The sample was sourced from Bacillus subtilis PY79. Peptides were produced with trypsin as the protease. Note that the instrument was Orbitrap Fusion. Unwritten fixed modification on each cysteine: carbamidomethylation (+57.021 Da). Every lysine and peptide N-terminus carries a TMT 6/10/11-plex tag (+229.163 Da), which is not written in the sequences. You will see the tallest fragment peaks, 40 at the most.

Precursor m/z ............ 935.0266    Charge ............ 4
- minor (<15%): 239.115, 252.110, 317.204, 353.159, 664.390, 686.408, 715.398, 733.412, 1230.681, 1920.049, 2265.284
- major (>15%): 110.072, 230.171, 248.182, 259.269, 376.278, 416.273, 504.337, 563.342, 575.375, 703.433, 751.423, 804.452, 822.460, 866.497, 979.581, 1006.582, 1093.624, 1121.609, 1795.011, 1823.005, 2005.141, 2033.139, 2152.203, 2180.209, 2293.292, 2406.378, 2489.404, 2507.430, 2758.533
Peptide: SVFTSALAN[+0.9840]ETNKPIFLITHNLYQAQK
Certainty: good
Modifications: deamidation on N9 | Formula: C163[13C]12H277N38[15N]3O48 | Monoisotopic mass: 3736.0808 Da | Error: -0.9 ppm | Matched intensity: 88% | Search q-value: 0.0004 | Precursor neutral mass: 3736.077 Da | Stretches of unproven order: L7-A8, E10-K13
Fragment assignments:
110.07	imm(H)
230.17	cleaved tag
239.12	int(TH)
252.11	int(HN)
317.20	b(1)
353.16	int(THN)
376.28	y(1)
416.27	b(2)
504.34	y(2)
563.34	b(3)
575.38	y(3)
664.39	b(4)
686.41	y(4)-NH3
703.43	y(4)
733.41	b(5)-H2O
751.42	b(5)
804.45	b(6)-H2O
822.46	b(6)
866.50	y(5)
979.58	y(6)
1006.58	b(8)
1093.62	y(7)
1121.61	b(9)
1230.68	y(8)
1795.01	a(13)
1823.01	b(13)
1920.05	b(14)
2005.14	a(15)
2033.14	b(15)
2152.20	a(16)
2180.21	b(16)
2293.29	b(17)
2406.38	b(18)
2489.40	b(19)-H2O
2507.43	b(19)
2758.53	b(21)